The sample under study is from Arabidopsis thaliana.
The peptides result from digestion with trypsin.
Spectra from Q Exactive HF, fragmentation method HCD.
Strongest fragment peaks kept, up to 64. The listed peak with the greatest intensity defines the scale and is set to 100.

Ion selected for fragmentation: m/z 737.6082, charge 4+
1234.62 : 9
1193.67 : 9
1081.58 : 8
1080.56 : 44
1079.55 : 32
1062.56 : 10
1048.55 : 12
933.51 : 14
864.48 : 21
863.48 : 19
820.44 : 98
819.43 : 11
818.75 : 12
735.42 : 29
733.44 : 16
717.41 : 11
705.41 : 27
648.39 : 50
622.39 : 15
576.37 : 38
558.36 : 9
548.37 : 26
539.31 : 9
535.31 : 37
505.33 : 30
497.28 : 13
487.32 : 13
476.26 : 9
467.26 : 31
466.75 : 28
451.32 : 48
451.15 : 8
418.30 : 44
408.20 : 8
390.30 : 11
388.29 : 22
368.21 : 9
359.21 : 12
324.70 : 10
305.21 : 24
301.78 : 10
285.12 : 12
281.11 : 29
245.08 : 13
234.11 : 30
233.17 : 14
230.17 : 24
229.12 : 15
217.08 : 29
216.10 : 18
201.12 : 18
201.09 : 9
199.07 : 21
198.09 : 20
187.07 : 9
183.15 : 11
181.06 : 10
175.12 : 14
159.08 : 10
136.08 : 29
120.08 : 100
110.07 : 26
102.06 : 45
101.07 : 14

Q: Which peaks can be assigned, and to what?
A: 234.11 y2 | 418.30 b1 | 505.33 b2 | 576.37 b3 | 705.41 b4 | 820.44 b5 | 1048.55 b7 | 1234.62 b9 | 818.75 b17³⁺ | 216.10 y2-H2O | 217.08 y2-NH3 | 487.32 b2-H2O | 558.36 b3-H2O | 390.30 a1 | 548.37 a3 | 102.06 Imm-E | 110.07 Imm-H | 136.08 Imm-Y | 305.21 whole tag

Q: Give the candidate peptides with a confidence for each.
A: [TMTpro]-ISAEDLDADLDK[TMTpro]YHSGDMETN (firm)

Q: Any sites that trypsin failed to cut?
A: Yes, 1; the enzyme did not cut after K12.

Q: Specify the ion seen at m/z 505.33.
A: Ion b2 is the peak at m/z 505.33: the first 2 residues (IS), charge 1+.

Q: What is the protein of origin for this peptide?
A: THO complex subunit 4A (ALY1, Q8L773), residues 224 to 244 (other genes whose proteins hold it: 2).

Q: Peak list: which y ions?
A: y2.